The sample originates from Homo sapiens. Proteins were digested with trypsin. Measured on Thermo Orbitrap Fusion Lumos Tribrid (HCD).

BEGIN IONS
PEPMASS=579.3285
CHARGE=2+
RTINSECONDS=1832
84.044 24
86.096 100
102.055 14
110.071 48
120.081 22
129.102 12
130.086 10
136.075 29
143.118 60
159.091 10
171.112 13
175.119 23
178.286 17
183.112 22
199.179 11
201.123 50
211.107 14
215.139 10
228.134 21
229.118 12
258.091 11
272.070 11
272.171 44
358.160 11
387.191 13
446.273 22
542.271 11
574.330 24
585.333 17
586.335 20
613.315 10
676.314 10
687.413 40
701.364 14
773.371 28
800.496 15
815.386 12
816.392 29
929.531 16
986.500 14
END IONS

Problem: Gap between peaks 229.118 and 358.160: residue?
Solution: The difference is 129.042, which corresponds to glutamate (E), residue mass 129.043.

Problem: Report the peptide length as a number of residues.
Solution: 10 residues long.

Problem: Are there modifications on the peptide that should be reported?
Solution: The answer is no.

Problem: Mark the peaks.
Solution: y1 175.12, y4 446.27, y5 574.33, y6 687.41, y7 800.50, y8 929.53, b2 229.12, b3 358.16, b2-H2O 211.11, a1 102.06, a2 201.12, E-H2O immonium 84.04, L/I immonium 86.10

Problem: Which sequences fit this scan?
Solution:
- EVEIIQGLTR (confidence 99%)

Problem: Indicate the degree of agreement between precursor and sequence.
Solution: -2.4 ppm, based on a calculated m/z of 579.3299.

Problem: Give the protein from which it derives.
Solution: Collagen alpha-1(VI) chain (COL6A1, P12109), residues 96 to 105.

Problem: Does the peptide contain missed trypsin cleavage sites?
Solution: No.